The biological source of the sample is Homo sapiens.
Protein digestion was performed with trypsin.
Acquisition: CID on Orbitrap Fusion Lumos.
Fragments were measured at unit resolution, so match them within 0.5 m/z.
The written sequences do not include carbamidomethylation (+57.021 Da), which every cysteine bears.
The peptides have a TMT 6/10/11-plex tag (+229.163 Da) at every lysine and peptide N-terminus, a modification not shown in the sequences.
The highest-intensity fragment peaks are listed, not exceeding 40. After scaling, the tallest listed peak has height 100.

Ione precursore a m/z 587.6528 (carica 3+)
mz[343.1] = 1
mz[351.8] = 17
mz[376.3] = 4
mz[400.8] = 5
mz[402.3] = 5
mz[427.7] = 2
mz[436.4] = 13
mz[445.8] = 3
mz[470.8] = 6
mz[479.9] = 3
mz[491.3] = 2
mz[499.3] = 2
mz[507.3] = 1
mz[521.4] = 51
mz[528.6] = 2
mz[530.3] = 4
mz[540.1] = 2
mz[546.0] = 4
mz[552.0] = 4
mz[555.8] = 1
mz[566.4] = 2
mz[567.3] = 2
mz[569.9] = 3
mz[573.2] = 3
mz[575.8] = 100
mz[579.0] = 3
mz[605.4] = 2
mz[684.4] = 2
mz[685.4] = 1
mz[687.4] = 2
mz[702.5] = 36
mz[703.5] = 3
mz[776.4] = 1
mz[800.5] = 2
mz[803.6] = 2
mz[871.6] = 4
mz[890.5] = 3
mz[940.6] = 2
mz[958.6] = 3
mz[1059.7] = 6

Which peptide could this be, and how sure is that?
GAAEELASTPNDK
Estimated confidence: 0.99

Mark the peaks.
351.8  y4^2+
376.3  y1
400.8  b6^2+
402.3  y5^2+
436.4  b7^2+
445.8  y6^2+
470.8  b8-H2O^2+
479.9  b8^2+
521.4  b9-H2O^2+
569.9  b10-H2O^2+
579.0  b10^2+
687.4  b5
702.5  y4
703.5  y4 M+1
800.5  b6
871.6  b7
890.5  y6
940.6  b8-H2O
958.6  b8
1059.7  b9

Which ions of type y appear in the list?
y1, y4, y5 and y6.

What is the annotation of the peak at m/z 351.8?
The identity of the m/z 351.8 peak is y4^2+: the last 4 residues (PNDK), charge 2+.

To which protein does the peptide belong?
Protein FAM117A (FAM117A, Q9C073), residues 291 to 303.

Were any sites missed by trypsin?
No missed sites.